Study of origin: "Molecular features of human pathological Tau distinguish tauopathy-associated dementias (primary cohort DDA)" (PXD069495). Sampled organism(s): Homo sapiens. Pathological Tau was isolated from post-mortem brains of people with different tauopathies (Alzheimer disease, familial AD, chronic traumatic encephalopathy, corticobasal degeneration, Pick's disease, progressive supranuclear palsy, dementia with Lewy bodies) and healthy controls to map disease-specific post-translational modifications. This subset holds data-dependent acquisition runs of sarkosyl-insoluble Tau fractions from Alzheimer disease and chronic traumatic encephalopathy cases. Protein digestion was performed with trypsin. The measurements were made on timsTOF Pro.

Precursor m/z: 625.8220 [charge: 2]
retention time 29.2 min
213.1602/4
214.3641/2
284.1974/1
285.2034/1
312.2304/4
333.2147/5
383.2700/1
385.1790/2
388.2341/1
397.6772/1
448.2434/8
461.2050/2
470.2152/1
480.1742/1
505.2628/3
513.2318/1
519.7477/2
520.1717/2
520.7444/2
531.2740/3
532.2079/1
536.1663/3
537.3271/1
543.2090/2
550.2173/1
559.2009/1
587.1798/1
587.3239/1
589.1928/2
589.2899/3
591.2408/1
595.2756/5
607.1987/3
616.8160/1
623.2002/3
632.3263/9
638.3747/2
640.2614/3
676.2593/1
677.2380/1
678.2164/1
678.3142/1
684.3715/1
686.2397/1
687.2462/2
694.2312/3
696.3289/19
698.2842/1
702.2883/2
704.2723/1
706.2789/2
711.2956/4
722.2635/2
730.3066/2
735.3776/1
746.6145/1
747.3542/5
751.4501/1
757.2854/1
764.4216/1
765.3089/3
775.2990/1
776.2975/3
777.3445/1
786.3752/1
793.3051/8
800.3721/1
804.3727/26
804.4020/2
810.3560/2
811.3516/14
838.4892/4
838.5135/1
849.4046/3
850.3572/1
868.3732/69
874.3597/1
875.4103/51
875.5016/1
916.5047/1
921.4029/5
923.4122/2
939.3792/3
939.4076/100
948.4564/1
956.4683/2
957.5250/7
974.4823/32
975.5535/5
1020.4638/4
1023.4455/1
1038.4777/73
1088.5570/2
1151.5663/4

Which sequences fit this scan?
VLVAGDTM[Oxidation]DSVK, firm

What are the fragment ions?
[(213.16, "b2"), (284.20, "int LVA"), (312.23, "b3"), (333.21, "y3"), (383.27, "b4"), (448.24, "y4"), (461.21, "y9-H2O^2+"), (470.22, "y9^2+"), (519.75, "y10^2+"), (595.28, "y5"), (616.82, "prec-H2O^2+"), (632.33, "y6-CH4SO"), (678.31, "y6-H2O"), (696.33, "y6"), (747.35, "y7-CH4SO"), (804.37, "y8-CH4SO"), (811.35, "y7"), (850.36, "y8-H2O"), (868.37, "y8"), (875.41, "y9-CH4SO"), (921.40, "y9-H2O"), (939.41, "y9"), (974.48, "y10-CH4SO"), (1020.46, "y10-H2O"), (1038.48, "y10"), (1151.57, "y11")]

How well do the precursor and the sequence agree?
That is an error of +5.6 ppm, since the calculated m/z is 625.8185.

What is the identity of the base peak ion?
The identity of the m/z 939.4076 peak is y9: the last 9 residues (AGDTMDSVK), charge 1+.